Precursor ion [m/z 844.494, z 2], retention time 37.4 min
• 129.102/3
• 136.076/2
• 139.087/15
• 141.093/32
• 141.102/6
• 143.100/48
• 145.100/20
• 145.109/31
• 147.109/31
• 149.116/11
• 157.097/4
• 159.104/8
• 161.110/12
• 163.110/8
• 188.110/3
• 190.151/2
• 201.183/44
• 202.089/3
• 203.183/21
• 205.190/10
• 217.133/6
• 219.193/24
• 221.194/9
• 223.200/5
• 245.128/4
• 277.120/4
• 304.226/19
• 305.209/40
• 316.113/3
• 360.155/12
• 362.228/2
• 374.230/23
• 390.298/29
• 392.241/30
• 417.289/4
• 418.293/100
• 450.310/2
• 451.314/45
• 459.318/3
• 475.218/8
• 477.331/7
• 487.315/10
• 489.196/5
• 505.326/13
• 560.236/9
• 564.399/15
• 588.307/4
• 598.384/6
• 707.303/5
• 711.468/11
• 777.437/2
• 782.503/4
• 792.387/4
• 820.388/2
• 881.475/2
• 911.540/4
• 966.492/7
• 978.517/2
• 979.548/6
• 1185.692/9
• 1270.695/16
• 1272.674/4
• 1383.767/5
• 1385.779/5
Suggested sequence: (itraq8)-IPFDEAFLK(itraq8)
Assignment confidence: secure, 99%
PTMs: an iTRAQ 8-plex tag on the N-terminus and an iTRAQ 8-plex tag on K9 | Chemical formula: C67[13C]14H126N16[15N]2O20 | Explained intensity: 35% | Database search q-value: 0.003 | Protein's organism: Microcystis aeruginosa | Measured neutral mass: 1686.973 Da
Peak identities:
intact tag	305.209
internal DEA	316.113
internal PFD	360.155
a1	390.298
b1	418.293
y1	451.314
internal PFDE	489.196
y2	564.399
internal PFDEAF	707.303
y3	711.468
b4	777.437
y4	782.503
y5	911.540
y8	1270.695

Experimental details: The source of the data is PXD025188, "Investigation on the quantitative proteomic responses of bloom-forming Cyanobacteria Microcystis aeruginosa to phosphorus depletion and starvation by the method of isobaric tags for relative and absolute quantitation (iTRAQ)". The biological material was derived from Microcystis aeruginosa. Sample conditions: strain: FACHB-905; material: cells; medium: BG-11 with varied phosphorus; time: 7 days; mixed conditions: phosphorus 5.4 mg/L (2 replicates), 0.054 mg/L (3 replicates), 0 mg/L (3 replicates); fraction: SCX fraction 5. Cleavage enzyme: trypsin. Mass spectrometer: Q Exactive HF. Fragmentation method: HCD.